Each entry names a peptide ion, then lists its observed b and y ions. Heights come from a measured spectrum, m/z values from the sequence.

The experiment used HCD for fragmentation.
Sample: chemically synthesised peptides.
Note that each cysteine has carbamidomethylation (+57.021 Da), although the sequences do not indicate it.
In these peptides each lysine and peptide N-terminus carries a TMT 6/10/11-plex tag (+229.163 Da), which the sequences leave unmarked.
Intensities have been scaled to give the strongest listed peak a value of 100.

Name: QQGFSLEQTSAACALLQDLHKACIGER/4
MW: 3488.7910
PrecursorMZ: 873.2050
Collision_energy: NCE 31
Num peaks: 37
120.081 7 imm(F)
175.119 7 y(1)+
358.229 4 b(1)+
361.183 4 y(3)+
486.287 7 b(2)+
531.800 4 y(7)++
543.309 11 b(3)+
600.329 11 y(8)++
656.872 21 y(9)++
671.691 11 y(15)+++
690.377 39 b(4)+
695.370 21 y(16)+++
705.335 7 y(6)+
714.385 11 y(10)++
719.049 7 y(17)+++
748.059 11 y(18)+++
777.409 54 b(5)+
778.414 36 y(11)++
781.742 11 y(19)+++
834.956 39 y(12)++
867.442 11 y(21)+++
890.493 57 b(6)+
891.498 57 y(13)++
927.017 43 y(14)++
1007.032 89 y(15)++
1019.536 64 b(7)+
1042.551 100 y(16)++
1062.593 4 y(7)+
1078.069 64 y(17)++
1121.585 89 y(18)++
1147.594 43 b(8)+
1172.109 71 y(19)++
1236.138 32 y(20)++
1248.642 7 b(9)+
1300.660 14 y(21)++
1312.736 7 y(9)+
1406.711 4 b(11)+

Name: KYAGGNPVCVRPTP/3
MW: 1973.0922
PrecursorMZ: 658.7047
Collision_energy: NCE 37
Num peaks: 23
116.071 14 y(1)+
294.218 20 b(1)++
314.171 6 y(3)+
375.749 16 b(2)++
411.268 22 b(3)++
439.779 9 b(4)++
463.250 5 y(8)++
468.289 17 b(5)++
470.272 6 y(4)+
525.311 100 b(6)++
569.341 8 y(5)+
573.837 12 b(7)++
587.428 33 b(1)+
623.371 27 b(8)++
703.387 16 b(9)++
729.371 27 y(6)+
752.921 11 b(10)++
828.440 11 y(7)+
925.492 30 y(8)+
935.571 5 b(5)+
1049.614 19 b(6)+
1153.578 9 y(11)+
1224.615 8 y(12)+

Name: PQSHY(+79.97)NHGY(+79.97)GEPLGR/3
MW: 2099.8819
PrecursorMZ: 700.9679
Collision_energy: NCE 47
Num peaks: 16
175.119 89 y(1)+
232.140 33 y(2)+
340.190 20 b(4)++
345.224 8 y(3)+
442.277 100 y(4)+
455.282 47 b(2)+
461.705 10 b(5)++
518.726 6 b(6)++
542.314 52 b(3)+
615.766 5 b(8)++
628.341 19 y(6)+
679.372 33 b(4)+
871.371 7 y(7)+
928.392 28 y(8)+
1036.445 7 b(6)+
1065.451 6 y(9)+

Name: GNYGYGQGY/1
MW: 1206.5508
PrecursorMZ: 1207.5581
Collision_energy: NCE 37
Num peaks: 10
182.081 3 y(1)+
239.103 2 y(2)+
287.192 32 b(1)+
401.235 83 b(2)+
564.298 49 b(3)+
621.319 100 b(4)+
784.383 37 b(5)+
841.404 34 b(6)+
969.463 15 b(7)+
1026.484 6 b(8)+